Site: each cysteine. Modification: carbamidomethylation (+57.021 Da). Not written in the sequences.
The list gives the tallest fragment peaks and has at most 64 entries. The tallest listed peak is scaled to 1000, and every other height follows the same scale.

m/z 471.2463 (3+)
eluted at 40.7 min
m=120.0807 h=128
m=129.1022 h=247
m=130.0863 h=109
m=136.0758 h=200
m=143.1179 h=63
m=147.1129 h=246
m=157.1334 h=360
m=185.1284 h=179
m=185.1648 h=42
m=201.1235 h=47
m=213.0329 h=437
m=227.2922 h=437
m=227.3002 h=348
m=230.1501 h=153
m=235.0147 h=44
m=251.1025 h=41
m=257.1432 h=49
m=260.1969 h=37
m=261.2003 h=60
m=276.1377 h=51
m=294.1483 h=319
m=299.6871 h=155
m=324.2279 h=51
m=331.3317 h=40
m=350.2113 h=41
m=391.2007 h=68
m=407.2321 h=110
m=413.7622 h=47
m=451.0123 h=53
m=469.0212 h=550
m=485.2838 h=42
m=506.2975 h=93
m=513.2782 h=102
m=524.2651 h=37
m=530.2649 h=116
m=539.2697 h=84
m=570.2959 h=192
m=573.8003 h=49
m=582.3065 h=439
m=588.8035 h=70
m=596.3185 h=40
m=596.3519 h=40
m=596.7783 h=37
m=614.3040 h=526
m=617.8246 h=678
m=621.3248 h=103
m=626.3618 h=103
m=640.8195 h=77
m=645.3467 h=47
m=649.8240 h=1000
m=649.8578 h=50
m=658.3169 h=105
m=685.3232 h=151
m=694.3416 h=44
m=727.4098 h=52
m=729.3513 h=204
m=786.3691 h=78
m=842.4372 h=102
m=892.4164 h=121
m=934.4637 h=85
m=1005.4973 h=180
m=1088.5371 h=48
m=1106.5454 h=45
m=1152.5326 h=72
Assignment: LAGRDLTDYLM(ox)K [99%]
Molecular formula: C61H102N16O20S
Theoretical neutral mass: 1410.7177 Da
Error: -0.4 ppm
Intensity explained: 60%
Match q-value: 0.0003
Measured neutral mass: 1410.717 Da
Stretches of unproven order: G3-D5
Explained peaks: 129.10 (y1-H2O); 130.09 (y1-NH3); 136.08 (Imm-Y); 147.11 (y1); 157.13 (a2); 185.13 (b2); 230.15 (y2-CH4SO); 257.14 (b5^2); 276.14 (y2-H2O); 294.15 (y2); 407.23 (y3); 485.28 (a5); 506.30 (y4-CH4SO); 513.28 (b5); 570.30 (y4); 582.31 (y10-CH4SO^2); 614.30 (y10^2); 617.82 (y11-CH4SO^2); 621.32 (y5-CH4SO); 626.36 (b6); 640.82 (y11-H2O^2); 649.82 (y11^2); 685.32 (y5); 727.41 (b7); 786.37 (y6); 842.44 (b8); 1005.50 (b9)

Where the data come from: The biological source of the sample is Homo sapiens. Protease for the digest: trypsin. Spectra from Orbitrap Exploris 480, fragmentation method HCD.